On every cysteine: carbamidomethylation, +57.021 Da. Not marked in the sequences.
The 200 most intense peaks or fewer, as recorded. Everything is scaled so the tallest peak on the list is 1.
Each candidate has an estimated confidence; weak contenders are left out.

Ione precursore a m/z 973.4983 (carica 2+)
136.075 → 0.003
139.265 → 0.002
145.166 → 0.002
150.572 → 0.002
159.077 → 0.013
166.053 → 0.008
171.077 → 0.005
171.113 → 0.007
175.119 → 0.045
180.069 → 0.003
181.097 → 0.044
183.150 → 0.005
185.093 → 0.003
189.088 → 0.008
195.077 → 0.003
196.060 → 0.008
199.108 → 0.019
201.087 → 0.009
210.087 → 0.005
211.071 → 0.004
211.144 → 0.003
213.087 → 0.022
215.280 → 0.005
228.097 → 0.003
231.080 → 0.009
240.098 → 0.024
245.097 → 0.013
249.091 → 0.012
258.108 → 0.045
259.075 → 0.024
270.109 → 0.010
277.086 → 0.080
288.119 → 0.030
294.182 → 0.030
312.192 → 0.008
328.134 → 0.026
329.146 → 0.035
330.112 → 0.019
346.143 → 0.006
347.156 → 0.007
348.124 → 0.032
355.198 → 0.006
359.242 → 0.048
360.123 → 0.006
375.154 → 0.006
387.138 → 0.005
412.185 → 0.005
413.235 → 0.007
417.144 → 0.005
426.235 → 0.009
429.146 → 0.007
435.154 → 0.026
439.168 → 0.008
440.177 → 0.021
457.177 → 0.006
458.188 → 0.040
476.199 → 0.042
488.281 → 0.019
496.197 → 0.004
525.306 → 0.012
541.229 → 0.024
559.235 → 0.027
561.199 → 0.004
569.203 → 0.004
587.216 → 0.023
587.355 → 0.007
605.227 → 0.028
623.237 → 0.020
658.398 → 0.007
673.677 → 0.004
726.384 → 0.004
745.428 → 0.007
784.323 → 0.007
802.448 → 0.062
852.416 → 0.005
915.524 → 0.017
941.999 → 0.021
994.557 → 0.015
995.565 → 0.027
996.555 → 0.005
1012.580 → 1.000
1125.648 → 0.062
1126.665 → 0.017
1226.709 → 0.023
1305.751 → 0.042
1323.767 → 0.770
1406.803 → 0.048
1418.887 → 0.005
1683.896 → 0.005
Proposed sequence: TSSAEM[Oxidation]PTIPLGSAVEAIR (0.99)
Molecular formula: C82H140N22O30S
Monoisotopic mass: 1944.9826 Da
Precursor mass error: -0.3 ppm
Intensity explained: 90%
Backbone bonds with an ion: 15 of 18
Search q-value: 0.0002
Protein match: MICOS complex subunit Mic60 (Immt, Q8CAQ8)
Location: 581-599
Peak annotations: 159.08 (SA internal), 171.08 (b2-H2O), 171.11 (LG internal), 175.12 (y1), 181.10 (PT-H2O internal), 183.15 (IP-CO internal), 189.09 (b2), 199.11 (PT internal), 201.09 (AE internal), 211.14 (IP internal), 245.10 (M[Oxidation]P internal), 249.09 (EM[Oxidation]-CO internal), 258.11 (b3-H2O), 259.08 (EM[Oxidation]-H2O internal), 270.11 (SAE-H2O internal), 277.09 (EM[Oxidation] internal), 288.12 (SAE internal), 294.18 (PTI-H2O internal), 312.19 (PTI internal), 328.13 (M[Oxidation]PT-H2O internal), 329.15 (b4-H2O), 330.11 (AEM[Oxidation]-H2O internal), 346.14 (M[Oxidation]PT internal), 347.16 (b4), 348.12 (AEM[Oxidation] internal), 355.20 (PLGS internal), 359.24 (y3), 375.15 (SSAE internal), 426.24 (PLGSA internal), 435.15 (SAEM[Oxidation] internal), 458.19 (b5-H2O), 476.20 (b5), 488.28 (y4), 525.31 (PLGSAV internal), 559.24 (b6-CH4SO), 587.36 (y5), 605.23 (b6-H2O), 623.24 (b6), 658.40 (y6), 745.43 (y7), 802.45 (y8), 915.52 (y9), 994.56 (y10-H2O), 995.57 (y10-NH3), 1012.58 (y10), 1125.65 (y11), 1226.71 (y12), 1305.75 (y13-H2O), 1323.77 (y13), 1406.80 (y14-CH4SO)

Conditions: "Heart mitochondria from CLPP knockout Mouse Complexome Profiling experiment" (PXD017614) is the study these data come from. The sample material stems from Mus musculus. Conditions of this sample: material: heart mitochondria; extract: digitonin, BN-PAGE gel slices. Digestion protease: trypsin. The peptides were measured on Q Exactive. Multiply charged fragments may be listed at their singly charged m/z, since the data were charge-deconvoluted.